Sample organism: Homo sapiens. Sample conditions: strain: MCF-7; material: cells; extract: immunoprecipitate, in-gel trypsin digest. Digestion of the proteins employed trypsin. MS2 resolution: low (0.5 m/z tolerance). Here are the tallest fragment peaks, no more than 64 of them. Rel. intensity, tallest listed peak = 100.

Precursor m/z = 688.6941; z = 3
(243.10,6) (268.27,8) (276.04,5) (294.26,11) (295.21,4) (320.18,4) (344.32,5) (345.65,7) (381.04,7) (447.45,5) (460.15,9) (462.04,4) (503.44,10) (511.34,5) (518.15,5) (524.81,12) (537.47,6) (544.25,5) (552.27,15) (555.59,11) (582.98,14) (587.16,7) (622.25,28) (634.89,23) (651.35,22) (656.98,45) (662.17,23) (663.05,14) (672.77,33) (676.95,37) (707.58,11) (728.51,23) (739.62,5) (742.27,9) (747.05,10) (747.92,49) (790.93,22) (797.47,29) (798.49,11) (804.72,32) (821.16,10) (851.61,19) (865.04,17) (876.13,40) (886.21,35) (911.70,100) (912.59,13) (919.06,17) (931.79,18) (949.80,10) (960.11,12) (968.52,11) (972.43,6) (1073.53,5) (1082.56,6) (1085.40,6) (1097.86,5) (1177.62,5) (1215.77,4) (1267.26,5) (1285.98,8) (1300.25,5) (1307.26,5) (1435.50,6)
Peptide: LKLEAELGNM[Oxidation]QGLVE[Methyl]DFK
Match probability: 0.70
Also possible: LKLEAELGNM[Oxidation]QGLVED[Methyl]FK (0.20)
The doubt is over which residue is modified.
Source protein: Keratin, type II cytoskeletal 8 (KRT8, P05787)
Protein positions: 159-176
Species: Homo sapiens
Observed mass: 2063.060 Da
Peak identities for the leading candidate:
(243.10,6)(n/a) (268.27,8)(n/a) (276.04,5)(n/a) (294.26,11)(y2) (295.21,4)(n/a) (320.18,4)(n/a) (344.32,5)(n/a) (345.65,7)(n/a) (381.04,7)(n/a) (447.45,5)(n/a) (460.15,9)(n/a) (462.04,4)(n/a) (503.44,10)(n/a) (511.34,5)(n/a) (518.15,5)(n/a) (524.81,12)(n/a) (537.47,6)(b5-H2O) (544.25,5)(n/a) (552.27,15)(y4) (555.59,11)(b5) (582.98,14)(n/a) (587.16,7)(n/a) (622.25,28)(b11++) (634.89,23)(n/a) (651.35,22)(y5) (656.98,45)(n/a) (662.17,23)(n/a) (663.05,14)(n/a) (672.77,33)(n/a) (676.95,37)(n/a) (707.58,11)(b13++) (728.51,23)(n/a) (739.62,5)(n/a) (742.27,9)(n/a) (747.05,10)(n/a) (747.92,49)(b14-H2O++) (790.93,22)(y14++) (797.47,29)(b7) (798.49,11)(b7 isotope) (804.72,32)(n/a) (821.16,10)(n/a) (851.61,19)(n/a) (865.04,17)(n/a) (876.13,40)(n/a) (886.21,35)(b16++) (911.70,100)(y16++) (912.59,13)(n/a) (919.06,17)(n/a) (931.79,18)(n/a) (949.80,10)(n/a) (960.11,12)(n/a) (968.52,11)(b9) (972.43,6)(n/a) (1073.53,5)(n/a) (1082.56,6)(n/a) (1085.40,6)(n/a) (1097.86,5)(n/a) (1177.62,5)(n/a) (1215.77,4)(n/a) (1267.26,5)(n/a) (1285.98,8)(n/a) (1300.25,5)(n/a) (1307.26,5)(n/a) (1435.50,6)(n/a)